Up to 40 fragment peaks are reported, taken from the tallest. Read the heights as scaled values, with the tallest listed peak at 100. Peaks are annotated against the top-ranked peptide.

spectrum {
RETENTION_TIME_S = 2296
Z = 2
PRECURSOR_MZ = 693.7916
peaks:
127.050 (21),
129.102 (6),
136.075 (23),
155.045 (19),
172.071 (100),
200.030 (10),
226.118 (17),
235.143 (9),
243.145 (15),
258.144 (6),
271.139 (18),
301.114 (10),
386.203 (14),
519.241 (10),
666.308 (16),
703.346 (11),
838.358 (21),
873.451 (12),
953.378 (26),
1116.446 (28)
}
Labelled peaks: {"519.241": "y4+", "666.308": "y5+ +F", "838.358": "y7+ +GD", "953.378": "y8+ +D", "1116.446": "y9+ +Y", "172.071": "b2+ +GN", "271.139": "b3+ +V", "129.102": "y1-H2O+", "258.144": "y2-NH3+", "386.203": "y3-H2O+", "155.045": "b2-NH3+", "243.145": "a3+", "136.075": "Imm-Y"}
Ranked matches:
1) GNVYDGDFDEQK, 0.99
Molecular formula: C59H83N15O24
Backbone bonds with an ion: 6 of 11
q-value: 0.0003
Taxon: Bos taurus
Precursor neutral mass: 1385.569 Da
Order taken from the database: G1-N2, G6-D7, D9-K12

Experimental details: In terms of species, the sample is from Bos taurus. Conditions of this sample: strain: TBL20 (BL20 infected with Theileria annulata Hissar); material: extracellular vesicles from culture supernatant; treatment: Theileria annulata infection; time: 12 hours conditioning; medium: RPMI with 20% EV-depleted fetal calf serum; extract: ultracentrifugation EV pellet, tryptic digest. Digestion enzyme: trypsin. Spectra from Q Exactive.